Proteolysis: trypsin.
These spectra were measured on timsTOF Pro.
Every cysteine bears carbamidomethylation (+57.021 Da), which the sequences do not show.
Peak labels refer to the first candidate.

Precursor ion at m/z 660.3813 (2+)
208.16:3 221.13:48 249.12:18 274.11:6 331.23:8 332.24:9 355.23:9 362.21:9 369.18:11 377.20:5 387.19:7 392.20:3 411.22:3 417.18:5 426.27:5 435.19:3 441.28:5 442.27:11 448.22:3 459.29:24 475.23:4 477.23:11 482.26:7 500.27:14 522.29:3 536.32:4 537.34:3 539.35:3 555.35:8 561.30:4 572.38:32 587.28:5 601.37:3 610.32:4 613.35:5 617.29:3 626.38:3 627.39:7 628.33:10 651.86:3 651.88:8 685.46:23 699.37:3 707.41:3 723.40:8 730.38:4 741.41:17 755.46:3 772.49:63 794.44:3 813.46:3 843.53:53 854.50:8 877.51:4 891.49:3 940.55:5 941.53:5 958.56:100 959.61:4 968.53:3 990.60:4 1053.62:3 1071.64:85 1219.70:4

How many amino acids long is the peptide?
It contains 12 residues.

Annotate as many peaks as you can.
y3 at 331.23 | y4 at 459.29 | y5 at 572.38 | y6 at 685.46 | y7 at 772.49 | y8 at 843.53 | y9 at 958.56 | y10 at 1071.64 | y10 2+ at 536.32 | b2 at 249.12 | b3 at 362.21 | b4 at 477.23 | y4-H2O at 441.28 | y4-NH3 at 442.27 | y5-NH3 at 555.35 | y7-NH3 at 755.46 | y9-H2O at 940.55 | y9-NH3 at 941.53 | y10-H2O at 1053.62 | b6-H2O at 617.29 | b7-H2O at 730.38 | a2 at 221.13 | parent-NH3 2+ at 651.86 | internal-IIQ at 355.23 | internal-IQLA at 426.27

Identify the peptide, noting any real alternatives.
TFIDASIIQLAK
Reliability: confident